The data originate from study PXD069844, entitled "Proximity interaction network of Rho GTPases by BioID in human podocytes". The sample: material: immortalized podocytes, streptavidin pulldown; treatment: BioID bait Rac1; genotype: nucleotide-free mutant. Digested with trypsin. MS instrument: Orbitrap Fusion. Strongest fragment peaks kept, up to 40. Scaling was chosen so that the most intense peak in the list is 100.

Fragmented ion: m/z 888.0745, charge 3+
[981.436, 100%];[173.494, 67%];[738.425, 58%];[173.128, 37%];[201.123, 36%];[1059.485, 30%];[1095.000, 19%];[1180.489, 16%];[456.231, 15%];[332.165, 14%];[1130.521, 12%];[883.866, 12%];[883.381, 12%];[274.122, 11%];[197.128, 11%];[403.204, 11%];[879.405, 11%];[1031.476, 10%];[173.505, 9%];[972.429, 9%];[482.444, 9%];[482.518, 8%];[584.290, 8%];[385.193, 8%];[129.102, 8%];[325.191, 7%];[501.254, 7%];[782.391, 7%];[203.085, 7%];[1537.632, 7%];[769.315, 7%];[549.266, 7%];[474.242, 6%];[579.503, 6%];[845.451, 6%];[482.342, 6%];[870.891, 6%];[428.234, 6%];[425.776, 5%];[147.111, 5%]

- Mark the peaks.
  147.111 y1 +K; 549.266 y4 +QC[+58.0055]L; 879.405 y7 +QSD; 1180.489 y10 +GED; 1537.632 y13 +GYH; 769.315 y13^2+; 883.381 y15^2+ +VE; 981.436 y17^2+ +PV; 1059.485 y19^2+ +GV; 1095.000 y20^2+ +A; 1130.521 y21^2+ +A; 201.123 b2 +SI; 332.165 b3 +M; 403.204 b4 +A; 474.242 b5 +A; 129.102 y1-H2O; 972.429 y17-H2O^2+; 385.193 b4-H2O; 456.231 b5-H2O; 584.290 b7-H2O; 173.128 a2; 197.128 int VP; 203.085 int MA; 274.122 int MAA; 325.191 int AGVP

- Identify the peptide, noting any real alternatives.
    SIMAAAGVPVVEGYHGEDQSDQC[+58.0055]LK, confident, 99%

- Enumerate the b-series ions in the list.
  b2, b3, b4 and b5.

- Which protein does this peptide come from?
  Methylcrotonoyl-CoA carboxylase subunit alpha, mitochondrial (MCCC1, Q96RQ3), residues 168 to 192.

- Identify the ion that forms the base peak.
  The peak at m/z 981.436 comes from y17^2+, that is, the last 17 residues (PVVEGYHGEDQSDQCLK), charge 2+.

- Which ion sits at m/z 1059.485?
  That peak, m/z 1059.485, is y19^2+: the last 19 residues (GVPVVEGYHGEDQSDQCLK), charge 2+.